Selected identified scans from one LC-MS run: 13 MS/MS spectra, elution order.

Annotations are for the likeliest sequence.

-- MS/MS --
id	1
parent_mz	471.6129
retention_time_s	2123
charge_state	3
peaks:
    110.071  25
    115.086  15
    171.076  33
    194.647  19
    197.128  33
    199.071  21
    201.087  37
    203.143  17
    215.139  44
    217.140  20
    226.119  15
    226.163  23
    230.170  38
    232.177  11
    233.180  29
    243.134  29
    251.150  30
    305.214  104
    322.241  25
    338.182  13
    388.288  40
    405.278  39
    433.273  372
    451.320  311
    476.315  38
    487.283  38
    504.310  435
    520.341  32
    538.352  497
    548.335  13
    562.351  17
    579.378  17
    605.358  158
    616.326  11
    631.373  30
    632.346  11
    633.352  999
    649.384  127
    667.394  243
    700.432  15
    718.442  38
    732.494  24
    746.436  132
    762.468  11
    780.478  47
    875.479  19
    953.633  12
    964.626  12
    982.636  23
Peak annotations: 451.320 (y1), 226.163 (y1 2+), 538.352 (y2), 667.394 (y3), 780.478 (y4), 433.273 (b1), 504.310 (b2), 633.352 (b3), 746.436 (b4), 875.479 (b5), 520.341 (y2-H2O), 649.384 (y3-H2O), 762.468 (y4-H2O), 487.283 (b2-NH3), 616.326 (b3-NH3), 405.278 (a1), 476.315 (a2), 605.358 (a3), 718.442 (a4), 201.087 (int(AE)), 215.139 (int(EI-CO)), 243.134 (int(EI)), 305.214 (intact tag)
Candidate sequences:
1. (+304.21)-QAEIESK(+304.21): 0.99
Source protein: Paralemmin-1 (Palm, Q920Q0) | Location: 25-31 | Neutral mass: 1411.817 Da

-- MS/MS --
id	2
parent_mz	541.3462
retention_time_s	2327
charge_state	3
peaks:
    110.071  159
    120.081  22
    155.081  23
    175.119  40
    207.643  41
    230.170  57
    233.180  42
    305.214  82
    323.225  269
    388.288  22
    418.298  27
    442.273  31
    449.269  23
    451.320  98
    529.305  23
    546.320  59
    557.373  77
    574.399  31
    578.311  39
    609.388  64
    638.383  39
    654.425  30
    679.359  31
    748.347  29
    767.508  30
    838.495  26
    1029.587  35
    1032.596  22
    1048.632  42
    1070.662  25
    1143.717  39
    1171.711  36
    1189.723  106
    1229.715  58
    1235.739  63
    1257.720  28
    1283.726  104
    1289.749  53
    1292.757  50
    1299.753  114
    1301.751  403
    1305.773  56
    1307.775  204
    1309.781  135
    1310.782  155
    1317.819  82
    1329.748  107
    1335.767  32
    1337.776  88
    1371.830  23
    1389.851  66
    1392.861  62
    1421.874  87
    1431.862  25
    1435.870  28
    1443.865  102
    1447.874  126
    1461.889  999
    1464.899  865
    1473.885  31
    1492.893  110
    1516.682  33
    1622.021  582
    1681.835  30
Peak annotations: 451.320 (y1), 609.388 (y3), 838.495 (y5), 1048.632 (y7), 418.298 (b1), 574.399 (b2), 1070.662 (b7), 1171.711 (b8), 557.373 (b2-NH3), 654.425 (b3-NH3), 767.508 (b4-NH3), 1143.717 (a8), 1622.021 (p), 305.214 (intact tag)
Candidate sequences:
1. (+304.21)-IRPLTQGTK(+304.21): 0.90
Neutral mass: 1621.017 Da

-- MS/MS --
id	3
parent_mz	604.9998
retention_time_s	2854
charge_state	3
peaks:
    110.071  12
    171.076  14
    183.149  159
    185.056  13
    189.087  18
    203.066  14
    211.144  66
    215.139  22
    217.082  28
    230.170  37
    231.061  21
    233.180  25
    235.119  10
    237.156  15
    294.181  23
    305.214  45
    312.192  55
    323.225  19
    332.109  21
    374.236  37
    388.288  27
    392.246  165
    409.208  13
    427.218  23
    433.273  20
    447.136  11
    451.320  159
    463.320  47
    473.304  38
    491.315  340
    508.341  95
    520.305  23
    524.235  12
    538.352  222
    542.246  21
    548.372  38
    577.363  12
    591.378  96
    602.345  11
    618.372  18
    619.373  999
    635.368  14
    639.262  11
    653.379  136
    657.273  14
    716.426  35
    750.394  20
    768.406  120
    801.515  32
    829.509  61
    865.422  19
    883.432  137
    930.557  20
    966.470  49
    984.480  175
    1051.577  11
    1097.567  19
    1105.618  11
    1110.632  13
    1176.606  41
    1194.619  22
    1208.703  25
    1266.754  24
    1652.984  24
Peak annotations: 451.320 (y1), 538.352 (y2), 653.379 (y3), 768.406 (y4), 883.432 (y5), 984.480 (y6), 1097.567 (y7), 1194.619 (y8), 392.246 (b1), 491.315 (b2), 619.373 (b3), 716.426 (b4), 829.509 (b5), 930.557 (b6), 635.368 (y3-H2O), 750.394 (y4-H2O), 865.422 (y5-H2O), 966.470 (y6-H2O), 1176.606 (y8-H2O), 473.304 (b2-H2O), 602.345 (b3-NH3), 463.320 (a2), 591.378 (a3), 801.515 (a5), 183.149 (int(PL-CO)), 185.056 (int(DS-H2O)), 189.087 (int(TD-CO)), 203.066 (int(DS)), 211.144 (int(PL)), 215.139 (int(LT)), 217.082 (int(TD)), 231.061 (int(DD)), 294.181 (int(PLT-H2O)), 312.192 (int(PLT)), 332.109 (int(TDD)), 427.218 (int(PLTD)), 447.136 (int(TDDD)), 542.246 (int(PLTDD)), 657.273 (int(PLTDDD)), 305.214 (intact tag)
Candidate sequences:
1. (+304.21)-SVQPLTDDDSK(+304.21): 0.99
Source protein: Dual specificity calcium/calmodulin-dependent 3',5'-cyclic nucleotide phosphodiesterase 1B (Pde1b, Q01066) | Location: 442-452 | Neutral mass: 1811.978 Da

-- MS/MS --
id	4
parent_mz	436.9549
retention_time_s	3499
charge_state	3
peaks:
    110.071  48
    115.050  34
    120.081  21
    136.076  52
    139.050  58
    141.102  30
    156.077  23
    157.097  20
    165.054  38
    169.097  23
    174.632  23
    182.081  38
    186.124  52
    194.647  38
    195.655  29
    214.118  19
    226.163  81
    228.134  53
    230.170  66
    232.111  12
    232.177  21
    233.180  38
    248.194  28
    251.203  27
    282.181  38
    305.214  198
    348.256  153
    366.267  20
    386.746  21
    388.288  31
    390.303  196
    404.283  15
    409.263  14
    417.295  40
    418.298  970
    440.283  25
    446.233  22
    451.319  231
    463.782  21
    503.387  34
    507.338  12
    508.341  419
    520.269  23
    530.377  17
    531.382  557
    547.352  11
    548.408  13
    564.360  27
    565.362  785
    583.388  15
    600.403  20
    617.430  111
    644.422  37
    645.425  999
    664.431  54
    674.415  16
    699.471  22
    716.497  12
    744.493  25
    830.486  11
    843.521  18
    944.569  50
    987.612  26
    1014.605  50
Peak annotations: 451.319 (y1), 226.163 (y1 2+), 508.341 (y2), 565.362 (y3), 664.431 (y4), 418.298 (b1), 531.382 (b2), 645.425 (b3), 744.493 (b4), 547.352 (y3-H2O), 390.303 (a1), 503.387 (a2), 617.430 (a3), 716.497 (a4), 115.050 (int(GG)), 157.097 (int(VG)), 186.124 (int(NV-CO)), 214.118 (int(NV)), 228.134 (int(IN)), 305.214 (intact tag)
Candidate sequences:
1. (+304.21)-IINVGGK(+304.21): 0.99
Source protein: Ras-related protein Rab-4A (Rab4a, P05714) | Location: 54-60 | Neutral mass: 1307.843 Da

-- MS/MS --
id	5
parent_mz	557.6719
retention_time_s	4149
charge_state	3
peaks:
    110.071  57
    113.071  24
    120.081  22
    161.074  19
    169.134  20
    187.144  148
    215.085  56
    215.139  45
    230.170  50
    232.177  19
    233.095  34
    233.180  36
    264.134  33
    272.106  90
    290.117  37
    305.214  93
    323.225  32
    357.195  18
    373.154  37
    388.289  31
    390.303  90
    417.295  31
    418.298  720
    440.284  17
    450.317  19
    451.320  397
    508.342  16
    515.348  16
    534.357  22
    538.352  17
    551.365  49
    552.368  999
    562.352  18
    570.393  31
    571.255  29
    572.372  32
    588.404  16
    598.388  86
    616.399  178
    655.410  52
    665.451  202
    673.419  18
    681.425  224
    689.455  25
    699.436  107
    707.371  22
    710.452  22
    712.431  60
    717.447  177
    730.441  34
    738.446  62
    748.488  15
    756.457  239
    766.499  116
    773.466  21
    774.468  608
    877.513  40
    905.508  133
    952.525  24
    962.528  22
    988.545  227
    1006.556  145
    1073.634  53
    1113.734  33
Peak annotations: 451.320 (y1), 552.368 (y2), 665.451 (y3), 766.499 (y4), 418.298 (b1), 515.348 (b2), 616.399 (b3), 717.447 (b4), 774.468 (b5), 905.508 (b6), 1006.556 (b7), 534.357 (y2-H2O), 748.488 (y4-H2O), 598.388 (b3-H2O), 699.436 (b4-H2O), 756.457 (b5-H2O), 988.545 (b7-H2O), 390.303 (a1), 588.404 (a3), 689.455 (a4), 877.513 (a6), 187.144 (int(TI-CO)), 215.085 (int(MT-H2O)), 215.139 (int(TI)), 233.095 (int(MT)), 272.106 (int(TGM-H2O)), 290.117 (int(TGM)), 305.214 (intact tag)
Candidate sequences:
1. (+304.21)-LPTTGMTITK(+304.21): 0.99
Source protein: Rho guanine nucleotide exchange factor 7 (Arhgef7, O55043) | Location: 348-357 | Neutral mass: 1669.994 Da

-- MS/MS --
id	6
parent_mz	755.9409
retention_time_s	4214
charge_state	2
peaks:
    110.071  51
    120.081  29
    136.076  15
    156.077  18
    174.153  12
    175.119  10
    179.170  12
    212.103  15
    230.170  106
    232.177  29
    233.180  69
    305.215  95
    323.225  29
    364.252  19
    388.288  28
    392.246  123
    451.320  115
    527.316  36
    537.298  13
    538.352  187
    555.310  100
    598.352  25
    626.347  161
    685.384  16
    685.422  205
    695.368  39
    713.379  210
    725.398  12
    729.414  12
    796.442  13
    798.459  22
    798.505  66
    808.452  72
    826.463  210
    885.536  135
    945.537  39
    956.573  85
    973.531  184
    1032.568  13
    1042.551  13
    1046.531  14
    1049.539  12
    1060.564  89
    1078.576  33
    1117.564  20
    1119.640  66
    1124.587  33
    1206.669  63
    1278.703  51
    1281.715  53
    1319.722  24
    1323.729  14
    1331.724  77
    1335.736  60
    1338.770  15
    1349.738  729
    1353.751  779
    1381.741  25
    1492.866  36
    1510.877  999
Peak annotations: 451.320 (y1), 538.352 (y2), 685.422 (y3), 798.505 (y4), 885.536 (y5), 956.573 (y6), 1119.640 (y7), 392.246 (b1), 555.310 (b2), 626.347 (b3), 713.379 (b4), 826.463 (b5), 973.531 (b6), 1060.564 (b7), 537.298 (b2-H2O), 695.368 (b4-H2O), 808.452 (b5-H2O), 1042.551 (b7-H2O), 364.252 (a1), 527.316 (a2), 598.352 (a3), 685.384 (a4), 945.537 (a6), 1032.568 (a7), 1510.877 (p), 120.081 (F immonium), 136.076 (Y immonium), 305.215 (intact tag)
Candidate sequences:
1. (+304.21)-SYASLFSK(+304.21): 0.99
Source protein: SUMO-activating enzyme subunit 2 (Uba2, B1WC32) | Location: 316-323 | Neutral mass: 1509.867 Da

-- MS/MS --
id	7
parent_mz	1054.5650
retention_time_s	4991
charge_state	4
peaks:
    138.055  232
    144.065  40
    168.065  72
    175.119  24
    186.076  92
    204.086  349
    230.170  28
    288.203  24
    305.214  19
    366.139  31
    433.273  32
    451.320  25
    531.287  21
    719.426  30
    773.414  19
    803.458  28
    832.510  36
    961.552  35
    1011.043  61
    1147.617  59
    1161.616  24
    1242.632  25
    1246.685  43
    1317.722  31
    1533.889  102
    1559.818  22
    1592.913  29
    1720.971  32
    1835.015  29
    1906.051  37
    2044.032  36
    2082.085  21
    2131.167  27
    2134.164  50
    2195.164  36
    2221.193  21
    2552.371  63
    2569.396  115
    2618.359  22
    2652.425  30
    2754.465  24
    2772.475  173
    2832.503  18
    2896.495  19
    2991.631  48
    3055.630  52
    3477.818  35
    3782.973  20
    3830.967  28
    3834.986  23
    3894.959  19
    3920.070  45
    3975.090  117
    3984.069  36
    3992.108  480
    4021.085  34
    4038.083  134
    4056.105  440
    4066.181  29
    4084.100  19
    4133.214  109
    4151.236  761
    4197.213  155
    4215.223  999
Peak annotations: 175.119 (y1), 288.203 (y2), 531.287 (y4), 773.414 (y6), 1533.889 (y10), 2082.085 (y15), 2195.164 (y16), 3055.630 (y21), 3782.973 (y27), 433.273 (b1), 803.458 (b4), 1592.913 (b8), 1720.971 (b9), 1835.015 (b10), 1906.051 (b11), 1011.043 (b12 2+), 2134.164 (b13), 2221.193 (b14), 2896.495 (b20), 2131.167 (y16-CH4SO), 2991.631 (y21-CH4SO), 3477.818 (y25-CH4SO), 2618.359 (b18-CH4SO), 2832.503 (b20-CH4SO), 4215.223 (p), 305.214 (intact tag)
Candidate sequences:
1. (+304.21)-QLQELEDK(+304.21)QNADISAM(+15.99)QDTINK(+304.21)LENELR: 0.90
Source protein: Neurofilament light polypeptide (Nefl, P19527) | Location: 333-360 | Neutral mass: 4214.231 Da

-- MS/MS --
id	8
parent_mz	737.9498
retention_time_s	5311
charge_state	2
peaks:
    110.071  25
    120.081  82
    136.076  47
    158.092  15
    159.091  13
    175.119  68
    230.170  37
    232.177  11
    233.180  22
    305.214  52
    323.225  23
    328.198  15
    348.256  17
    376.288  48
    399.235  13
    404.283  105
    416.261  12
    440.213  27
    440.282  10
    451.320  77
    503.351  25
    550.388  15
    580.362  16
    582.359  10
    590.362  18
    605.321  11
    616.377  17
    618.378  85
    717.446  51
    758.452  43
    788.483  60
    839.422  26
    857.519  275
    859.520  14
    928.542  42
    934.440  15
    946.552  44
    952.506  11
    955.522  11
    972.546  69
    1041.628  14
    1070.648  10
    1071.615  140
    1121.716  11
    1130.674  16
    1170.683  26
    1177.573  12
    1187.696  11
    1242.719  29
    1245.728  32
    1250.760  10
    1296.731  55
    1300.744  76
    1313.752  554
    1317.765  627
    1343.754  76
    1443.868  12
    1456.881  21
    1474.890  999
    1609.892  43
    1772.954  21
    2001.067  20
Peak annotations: 175.119 (y1), 416.261 (y4), 616.377 (y6), 758.452 (y8), 857.519 (y9), 972.546 (y10), 1071.615 (y11), 404.283 (b1), 503.351 (b2), 618.378 (b3), 717.446 (b4), 788.483 (b5), 859.520 (b6), 946.552 (b7), 1130.674 (b9), 1187.696 (b10), 158.092 (y1-NH3), 328.198 (y3-NH3), 399.235 (y4-NH3), 955.522 (y10-NH3), 928.542 (b7-H2O), 1041.628 (b8-H2O), 376.288 (a1), 1474.890 (p), 305.214 (intact tag)
Candidate sequences:
1. (+304.21)-VVDVAASLAGLR: 0.99
Source protein: AN1-type zinc finger protein 1 (Zfand1, A6IH39) | Location: 192-203 | Neutral mass: 1473.885 Da

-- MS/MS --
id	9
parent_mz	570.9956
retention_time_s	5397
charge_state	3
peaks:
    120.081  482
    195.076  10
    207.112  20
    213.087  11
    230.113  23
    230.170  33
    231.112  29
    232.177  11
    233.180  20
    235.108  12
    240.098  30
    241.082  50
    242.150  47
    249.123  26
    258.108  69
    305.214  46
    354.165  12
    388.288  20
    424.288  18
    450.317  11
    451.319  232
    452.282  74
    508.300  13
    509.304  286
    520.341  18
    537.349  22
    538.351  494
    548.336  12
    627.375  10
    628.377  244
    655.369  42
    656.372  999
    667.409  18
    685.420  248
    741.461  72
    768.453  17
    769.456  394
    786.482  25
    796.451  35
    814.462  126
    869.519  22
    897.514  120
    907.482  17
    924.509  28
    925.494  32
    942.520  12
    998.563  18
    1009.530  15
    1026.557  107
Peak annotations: 451.319 (y1), 538.351 (y2), 685.420 (y3), 814.462 (y4), 942.520 (y5), 452.282 (b1), 509.304 (b2), 656.372 (b3), 769.456 (b4), 897.514 (b5), 1026.557 (b6), 520.341 (y2-H2O), 667.409 (y3-H2O), 796.451 (y4-H2O), 924.509 (y5-H2O), 925.494 (y5-NH3), 1009.530 (b6-NH3), 424.288 (a1), 628.377 (a3), 741.461 (a4), 869.519 (a5), 998.563 (a6), 207.112 (int(FS-CO)), 230.113 (int(QE-CO)), 235.108 (int(FS)), 240.098 (int(QE-H2O)), 242.150 (int(LQ)), 258.108 (int(QE)), 120.081 (F immonium), 305.214 (intact tag)
Candidate sequences:
1. (+304.21)-FGFLQEFSK(+304.21): 0.99
Source protein: Contactin-2 (Cntn2, P22063) | Location: 131-139 | Neutral mass: 1709.965 Da

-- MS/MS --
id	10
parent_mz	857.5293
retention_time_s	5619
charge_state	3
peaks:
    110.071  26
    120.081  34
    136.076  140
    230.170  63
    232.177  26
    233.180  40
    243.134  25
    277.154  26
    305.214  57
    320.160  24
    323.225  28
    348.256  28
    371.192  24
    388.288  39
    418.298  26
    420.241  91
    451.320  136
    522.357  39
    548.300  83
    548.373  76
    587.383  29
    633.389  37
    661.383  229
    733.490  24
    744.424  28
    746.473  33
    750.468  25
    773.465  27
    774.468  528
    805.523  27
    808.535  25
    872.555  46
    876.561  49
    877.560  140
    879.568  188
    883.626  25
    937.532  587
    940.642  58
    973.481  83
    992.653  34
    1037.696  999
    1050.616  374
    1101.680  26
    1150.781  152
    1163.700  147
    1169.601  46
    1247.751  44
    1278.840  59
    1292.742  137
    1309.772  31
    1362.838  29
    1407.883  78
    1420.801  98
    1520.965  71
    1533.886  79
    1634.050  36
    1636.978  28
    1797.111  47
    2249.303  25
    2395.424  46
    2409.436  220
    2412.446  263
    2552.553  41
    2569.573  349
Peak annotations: 451.320 (y1), 883.626 (y2), 940.642 (y3), 1037.696 (y4), 1150.781 (y5), 1278.840 (y6), 1407.883 (y7), 1520.965 (y8), 1634.050 (y9), 1797.111 (y10), 420.241 (b1), 548.300 (b2), 661.383 (b3), 774.468 (b4), 937.532 (b5), 1050.616 (b6), 1163.700 (b7), 1292.742 (b8), 1420.801 (b9), 1533.886 (b10), 633.389 (a3), 746.473 (a4), 243.134 (int(LE)), 277.154 (int(IY)), 371.192 (int(LEQ)), 587.383 (int(PGK(+304.21))), 136.076 (Y immonium), 305.214 (intact tag)
Candidate sequences:
1. (+304.21)-DQLIYLLEQLPGK(+304.21)K(+304.21): 0.99
Source protein: Vacuolar protein sorting-associated protein 33B (Vps33b, Q63616) | Location: 24-37 | Neutral mass: 2569.566 Da

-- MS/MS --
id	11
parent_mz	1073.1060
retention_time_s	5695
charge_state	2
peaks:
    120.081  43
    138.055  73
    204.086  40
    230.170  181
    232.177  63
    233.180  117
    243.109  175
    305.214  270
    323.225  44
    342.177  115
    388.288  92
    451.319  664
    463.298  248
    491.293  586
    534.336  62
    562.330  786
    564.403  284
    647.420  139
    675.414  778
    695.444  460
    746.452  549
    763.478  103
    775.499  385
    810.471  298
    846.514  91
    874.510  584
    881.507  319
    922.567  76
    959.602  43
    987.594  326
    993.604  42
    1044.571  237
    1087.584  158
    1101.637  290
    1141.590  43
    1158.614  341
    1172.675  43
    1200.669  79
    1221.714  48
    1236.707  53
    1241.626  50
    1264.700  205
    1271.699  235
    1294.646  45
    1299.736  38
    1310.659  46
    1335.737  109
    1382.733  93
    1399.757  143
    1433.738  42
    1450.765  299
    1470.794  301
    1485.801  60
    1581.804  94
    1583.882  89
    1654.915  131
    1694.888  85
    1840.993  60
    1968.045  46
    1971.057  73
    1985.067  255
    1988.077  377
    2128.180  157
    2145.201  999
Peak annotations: 451.319 (y1), 564.403 (y2), 695.444 (y3), 810.471 (y4), 881.507 (y5), 1044.571 (y6), 1158.614 (y7), 1271.699 (y8), 1399.757 (y9), 1470.794 (y10), 1583.882 (y11), 1654.915 (y12), 491.293 (b1), 562.330 (b2), 675.414 (b3), 746.452 (b4), 874.510 (b5), 987.594 (b6), 1101.637 (b7), 1264.700 (b8), 1335.737 (b9), 1450.765 (b10), 1581.804 (b11), 1694.888 (b12), 1141.590 (y7-NH3), 1382.733 (y9-NH3), 1433.738 (b10-NH3), 463.298 (a1), 534.336 (a2), 647.420 (a3), 846.514 (a5), 959.602 (a6), 1236.707 (a8), 2145.201 (p), 305.214 (intact tag)
Candidate sequences:
1. (+304.21)-WAIAQLNYADMLK(+304.21): 0.99
Neutral mass: 2144.197 Da

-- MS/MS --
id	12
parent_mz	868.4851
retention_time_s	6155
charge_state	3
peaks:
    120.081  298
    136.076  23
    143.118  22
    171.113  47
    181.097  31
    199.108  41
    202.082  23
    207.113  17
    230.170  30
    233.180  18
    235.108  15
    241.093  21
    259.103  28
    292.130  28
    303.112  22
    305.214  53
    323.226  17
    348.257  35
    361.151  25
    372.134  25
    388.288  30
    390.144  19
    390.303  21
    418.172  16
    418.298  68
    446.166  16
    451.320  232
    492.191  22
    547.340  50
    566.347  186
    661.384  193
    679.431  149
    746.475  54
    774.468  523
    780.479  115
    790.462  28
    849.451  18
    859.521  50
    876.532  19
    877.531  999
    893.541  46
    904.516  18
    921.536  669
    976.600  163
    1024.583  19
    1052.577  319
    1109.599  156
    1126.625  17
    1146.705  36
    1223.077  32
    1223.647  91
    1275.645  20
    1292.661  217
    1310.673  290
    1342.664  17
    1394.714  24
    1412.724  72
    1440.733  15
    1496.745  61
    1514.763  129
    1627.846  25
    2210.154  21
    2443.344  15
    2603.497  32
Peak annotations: 451.320 (y1), 566.347 (y2), 679.431 (y3), 780.479 (y4), 877.531 (y5), 976.600 (y6), 1146.705 (y8), 418.298 (b1), 547.340 (b2), 661.384 (b3), 774.468 (b4), 921.536 (b5), 1052.577 (b6), 1109.599 (b7), 1223.647 (b8), 1310.673 (b9), 1514.763 (b11), 1627.846 (b12), 859.521 (y5-H2O), 904.516 (b5-NH3), 1292.661 (b9-H2O), 1496.745 (b11-H2O), 390.303 (a1), 746.475 (a4), 893.541 (a5), 1024.583 (a6), 143.118 (int(GI-CO)), 171.113 (int(GI)), 181.097 (int(PT-H2O)), 199.108 (int(PT)), 202.082 (int(NS)), 207.113 (int(SF-CO)), 235.108 (int(SF)), 241.093 (int(GNS-H2O)), 259.103 (int(GNS)), 292.130 (int(SFG)), 303.112 (int(MGN)), 390.144 (int(MGNS)), 120.081 (F immonium), 305.214 (intact tag)
Candidate sequences:
1. (+304.21)-IENLFMGNSFGIVPTLDK(+304.21): 0.99
Neutral mass: 2602.433 Da

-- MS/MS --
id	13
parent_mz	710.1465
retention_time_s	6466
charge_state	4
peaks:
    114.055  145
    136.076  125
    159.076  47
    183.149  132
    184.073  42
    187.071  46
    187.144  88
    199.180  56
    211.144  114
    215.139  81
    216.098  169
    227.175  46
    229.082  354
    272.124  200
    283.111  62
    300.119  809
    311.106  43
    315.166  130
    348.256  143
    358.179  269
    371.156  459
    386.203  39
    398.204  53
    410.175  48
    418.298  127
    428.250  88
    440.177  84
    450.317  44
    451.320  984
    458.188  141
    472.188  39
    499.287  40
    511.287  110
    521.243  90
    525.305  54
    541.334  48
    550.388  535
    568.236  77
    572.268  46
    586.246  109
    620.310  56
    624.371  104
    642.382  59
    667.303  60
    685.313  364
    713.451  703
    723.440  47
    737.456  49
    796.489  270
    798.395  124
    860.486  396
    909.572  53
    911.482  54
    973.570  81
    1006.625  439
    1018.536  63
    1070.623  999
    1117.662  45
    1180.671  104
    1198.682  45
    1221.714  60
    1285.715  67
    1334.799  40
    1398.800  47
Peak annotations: 451.320 (y1), 550.388 (y2), 713.451 (y3), 860.486 (y4), 973.570 (y5), 1070.623 (y6), 1198.682 (y7), 1285.715 (y8), 1398.800 (y9), 114.055 (b1), 229.082 (b2), 300.119 (b3), 371.156 (b4), 458.188 (b5), 586.246 (b6), 685.313 (b7), 798.395 (b8), 911.482 (b9), 796.489 (y4-CH4SO), 909.572 (y5-CH4SO), 1006.625 (y6-CH4SO), 1221.714 (y8-CH4SO), 1334.799 (y9-CH4SO), 1117.662 (y18-H2O 2+), 440.177 (b5-H2O), 568.236 (b6-H2O), 667.303 (b7-H2O), 272.124 (a3), 159.076 (int(AS)), 183.149 (int(PL-CO)), 187.071 (int(DA)), 187.144 (int(LT-CO)), 199.180 (int(LL-CO)), 211.144 (int(PL)), 215.139 (int(LT)), 216.098 (int(SQ)), 227.175 (int(LL)), 283.111 (int(M(+15.99)Y-CO)), 311.106 (int(M(+15.99)Y)), 315.166 (int(SQV)), 358.179 (int(PLM(+15.99))), 386.203 (int(ASQV)), 410.175 (int(M(+15.99)YV)), 428.250 (int(SQVL)), 521.243 (int(PLM(+15.99)Y)), 620.310 (int(PLM(+15.99)YV)), 136.076 (Y immonium)
Candidate sequences:
1. (+42.01)-ADAASQVLLGSGLTILSQPLM(+15.99)YVK(+304.21): 0.99
Neutral mass: 2836.557 Da

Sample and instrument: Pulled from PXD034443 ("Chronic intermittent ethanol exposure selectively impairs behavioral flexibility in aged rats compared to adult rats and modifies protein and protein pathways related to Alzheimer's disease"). In terms of species, the sample is from Rattus norvegicus. Experimental condition: material: hippocampus; time: aged (70 weeks old at start); tmt mix: ethanol gavage and water gavage rats; fraction: 19. Digestion of the proteins employed trypsin. Source instrument: Q Exactive HF.